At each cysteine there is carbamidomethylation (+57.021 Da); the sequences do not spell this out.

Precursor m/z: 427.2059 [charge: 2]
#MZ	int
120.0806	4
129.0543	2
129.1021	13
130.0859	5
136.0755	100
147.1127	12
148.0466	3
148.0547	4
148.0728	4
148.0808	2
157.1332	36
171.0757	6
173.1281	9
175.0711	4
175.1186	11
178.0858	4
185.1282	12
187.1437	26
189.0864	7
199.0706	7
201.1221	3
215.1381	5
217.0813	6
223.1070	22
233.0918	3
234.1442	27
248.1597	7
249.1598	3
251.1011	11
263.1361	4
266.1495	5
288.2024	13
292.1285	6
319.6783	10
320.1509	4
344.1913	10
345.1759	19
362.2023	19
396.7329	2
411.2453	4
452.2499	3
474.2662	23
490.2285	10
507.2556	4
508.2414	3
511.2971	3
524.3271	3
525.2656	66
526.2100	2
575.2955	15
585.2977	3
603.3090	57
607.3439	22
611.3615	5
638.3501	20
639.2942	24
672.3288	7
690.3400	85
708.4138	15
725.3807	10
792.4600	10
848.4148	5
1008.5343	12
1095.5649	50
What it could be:
* YSEGEIR (99%)
Precursor error: -0.6 ppm
Bonds covered: 5 of 6
What each peak is: 136.08 is imm. Y; 175.12 is y1; 223.11 is a2; 233.09 is b2-H2O; 251.10 is b2; 288.20 is y2; 474.27 is y4; 585.30 is y5-H2O; 603.31 is y5; 672.33 is y6-H2O; 690.34 is y6

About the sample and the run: Origin (species): Mus musculus. Sample conditions: material: CD4+ effector T cells; extract: Strep-Tactin affinity purification of PD-1 complexes. Digestion enzyme: trypsin. The instrument used was Orbitrap Fusion Lumos. Processing: isotope clusters collapsed and converted to charge 1; other peaks left as measured.